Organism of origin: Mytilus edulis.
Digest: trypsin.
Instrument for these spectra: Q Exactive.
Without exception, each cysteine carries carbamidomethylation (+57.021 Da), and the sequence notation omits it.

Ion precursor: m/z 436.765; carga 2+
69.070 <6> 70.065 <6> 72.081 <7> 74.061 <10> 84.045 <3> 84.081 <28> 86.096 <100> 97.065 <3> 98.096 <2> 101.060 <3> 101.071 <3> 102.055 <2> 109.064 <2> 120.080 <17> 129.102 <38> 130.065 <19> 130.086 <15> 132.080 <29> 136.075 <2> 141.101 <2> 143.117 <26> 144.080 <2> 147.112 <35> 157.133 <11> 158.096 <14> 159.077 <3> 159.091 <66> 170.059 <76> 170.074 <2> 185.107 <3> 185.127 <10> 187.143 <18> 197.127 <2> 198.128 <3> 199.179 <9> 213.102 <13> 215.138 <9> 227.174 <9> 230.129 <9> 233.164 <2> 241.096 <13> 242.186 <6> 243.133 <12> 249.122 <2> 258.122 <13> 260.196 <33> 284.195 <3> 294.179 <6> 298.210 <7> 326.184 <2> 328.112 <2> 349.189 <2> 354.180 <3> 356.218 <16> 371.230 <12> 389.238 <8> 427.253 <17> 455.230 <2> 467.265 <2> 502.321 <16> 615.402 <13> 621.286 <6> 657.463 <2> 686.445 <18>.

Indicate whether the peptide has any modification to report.
No, there is none to report.

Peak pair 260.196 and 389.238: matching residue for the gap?
A gap of 129.042 fits glutamate (E), residue mass 129.043.

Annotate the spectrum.
86.096,immonium L/I
159.091,immonium W
129.102,y1-H2O+
147.112,y1+
260.196,y2+
84.081,immonium K-NH3
686.445,y6+
427.253,AIIE internal
502.321,y4+
356.218,IIE internal
130.086,y1-NH3+
258.122,b2+
615.402,y5+
371.230,y3-H2O+
243.133,IE internal
157.133,AI-CO internal
185.127,AI internal
230.129,a2+
227.174,II internal
215.138,IE-CO internal
199.179,II-CO internal
389.238,y3+
298.210,AII internal
242.186,y2-H2O+
84.045,immonium E-H2O
102.055,immonium E

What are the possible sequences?
- WAIIEIK | firm

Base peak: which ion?
m/z 86.096 corresponds to immonium L/I, i.e. the immonium ion of leucine or isoleucine.